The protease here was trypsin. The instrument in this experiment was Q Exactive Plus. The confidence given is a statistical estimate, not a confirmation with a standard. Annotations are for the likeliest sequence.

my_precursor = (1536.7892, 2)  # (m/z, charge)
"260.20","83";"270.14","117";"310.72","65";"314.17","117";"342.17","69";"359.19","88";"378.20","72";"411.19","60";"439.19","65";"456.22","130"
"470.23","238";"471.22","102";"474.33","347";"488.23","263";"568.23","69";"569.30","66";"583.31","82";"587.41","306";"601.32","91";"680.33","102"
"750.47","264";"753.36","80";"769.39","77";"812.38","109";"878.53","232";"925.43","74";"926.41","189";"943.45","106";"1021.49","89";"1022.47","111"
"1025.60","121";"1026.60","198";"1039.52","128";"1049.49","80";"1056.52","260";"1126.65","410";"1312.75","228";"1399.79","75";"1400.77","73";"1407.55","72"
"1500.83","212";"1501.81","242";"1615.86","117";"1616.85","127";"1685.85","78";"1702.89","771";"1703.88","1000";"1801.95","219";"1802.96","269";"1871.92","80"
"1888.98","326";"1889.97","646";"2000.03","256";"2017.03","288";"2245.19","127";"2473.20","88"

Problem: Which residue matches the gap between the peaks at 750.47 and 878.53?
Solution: Difference 128.06, in line with glutamine (Q) (residue mass 128.06).

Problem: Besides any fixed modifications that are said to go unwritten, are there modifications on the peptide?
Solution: Nope.

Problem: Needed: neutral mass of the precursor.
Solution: Computed: 3071.564 Da. Method: (m/z − 1.00728) × 2.

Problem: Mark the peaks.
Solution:
260.20,y2
474.33,y4
587.41,y5
750.47,y6
878.53,y7
1025.60,y8
1126.65,y9
1312.75,y11
1399.79,y12
1500.83,y13
1615.86,y14
1702.89,y15
1801.95,y16
1888.98,y17
2017.03,y18
359.19,b4
488.23,b5
601.32,b6
943.45,b9
1056.52,b10
1685.85,y15-NH3
2000.03,y18-NH3
270.14,b3-H2O
470.23,b5-H2O
583.31,b6-H2O
812.38,b8-NH3
925.43,b9-H2O
926.41,b9-NH3
1039.52,b10-NH3
314.17,internal-IAE
342.17,internal-LNN
378.20,internal-YLT
456.22,internal-LNNN
1616.85,y14 13C
1703.88,y15 13C
1802.96,y16 13C

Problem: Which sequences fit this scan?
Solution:
- SSIAELNNNIQSVSDTSSVTFQYLTLLK	99%

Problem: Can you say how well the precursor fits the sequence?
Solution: The error is -0.8 ppm, given a calculated m/z of 1536.7904.

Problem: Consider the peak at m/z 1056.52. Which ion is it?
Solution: The ion observed at m/z 1056.52 is b10. It represents the first 10 residues (SSIAELNNNI), charge 1+.

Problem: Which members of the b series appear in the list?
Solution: b4, b5, b6, b9 and b10.